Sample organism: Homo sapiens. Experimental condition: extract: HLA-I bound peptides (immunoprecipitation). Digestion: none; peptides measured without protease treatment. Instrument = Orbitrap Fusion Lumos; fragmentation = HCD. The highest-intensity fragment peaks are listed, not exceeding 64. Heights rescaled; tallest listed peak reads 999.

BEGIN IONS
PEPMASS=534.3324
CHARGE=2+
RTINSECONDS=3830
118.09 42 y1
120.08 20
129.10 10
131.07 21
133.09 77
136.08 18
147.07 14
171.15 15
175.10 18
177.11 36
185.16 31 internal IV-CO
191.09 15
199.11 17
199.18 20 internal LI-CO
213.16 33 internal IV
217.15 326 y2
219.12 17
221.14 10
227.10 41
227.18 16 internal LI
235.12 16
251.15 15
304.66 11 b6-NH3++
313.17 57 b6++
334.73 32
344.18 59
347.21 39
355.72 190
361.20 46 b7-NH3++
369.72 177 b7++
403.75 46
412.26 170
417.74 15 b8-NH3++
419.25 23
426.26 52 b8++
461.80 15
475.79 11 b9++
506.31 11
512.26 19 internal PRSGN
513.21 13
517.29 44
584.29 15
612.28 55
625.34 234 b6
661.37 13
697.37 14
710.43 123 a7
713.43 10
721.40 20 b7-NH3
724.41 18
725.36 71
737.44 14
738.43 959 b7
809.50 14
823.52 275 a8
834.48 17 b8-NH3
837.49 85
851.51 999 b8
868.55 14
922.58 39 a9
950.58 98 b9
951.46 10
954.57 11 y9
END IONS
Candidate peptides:
- LPRSGNLIVV	confident
Modified residues: none; Mass error: +0.3 ppm; Intensity explained: 73%; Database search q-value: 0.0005; From protein: Protein unc-93 homolog B1 (UNC93B1, Q9H1C4); Location: 279-288